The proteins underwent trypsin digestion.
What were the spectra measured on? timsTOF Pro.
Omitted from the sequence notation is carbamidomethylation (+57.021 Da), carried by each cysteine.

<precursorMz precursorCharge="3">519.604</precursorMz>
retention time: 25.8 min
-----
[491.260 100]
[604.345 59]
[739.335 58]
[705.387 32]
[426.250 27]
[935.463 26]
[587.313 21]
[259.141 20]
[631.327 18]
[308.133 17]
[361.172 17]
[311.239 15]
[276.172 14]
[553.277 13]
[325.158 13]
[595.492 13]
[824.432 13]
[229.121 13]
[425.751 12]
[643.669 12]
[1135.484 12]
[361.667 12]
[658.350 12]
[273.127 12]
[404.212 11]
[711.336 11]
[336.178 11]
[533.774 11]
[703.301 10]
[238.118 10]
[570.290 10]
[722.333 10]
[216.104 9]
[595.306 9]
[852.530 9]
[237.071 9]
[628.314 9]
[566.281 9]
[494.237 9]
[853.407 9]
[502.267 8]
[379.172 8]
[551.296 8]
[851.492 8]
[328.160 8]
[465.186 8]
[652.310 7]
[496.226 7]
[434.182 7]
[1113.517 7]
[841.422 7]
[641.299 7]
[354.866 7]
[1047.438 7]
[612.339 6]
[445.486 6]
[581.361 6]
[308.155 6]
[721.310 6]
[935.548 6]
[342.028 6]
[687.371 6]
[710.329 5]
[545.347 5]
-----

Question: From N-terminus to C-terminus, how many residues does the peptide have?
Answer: A total of 14 residues.

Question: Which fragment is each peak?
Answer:
276.172  y2 +TR
491.260  y4 +TN
604.345  y5 +I
705.387  y6 +T
229.121  b2 +LD
494.237  b4 +HQ
652.310  b6 +TG
739.335  b7 +S
533.774  b10²⁺ +LTI
259.141  y2-NH3
587.313  y5-NH3
687.371  y6-H2O
361.172  b7-H2O²⁺
361.667  b7-NH3²⁺
935.463  b9-H2O

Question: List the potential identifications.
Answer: LDHQTGSLTITNTR - very strong

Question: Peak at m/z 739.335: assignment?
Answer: m/z 739.335 represents b7, namely the first 7 residues (LDHQTGS), charge 1+.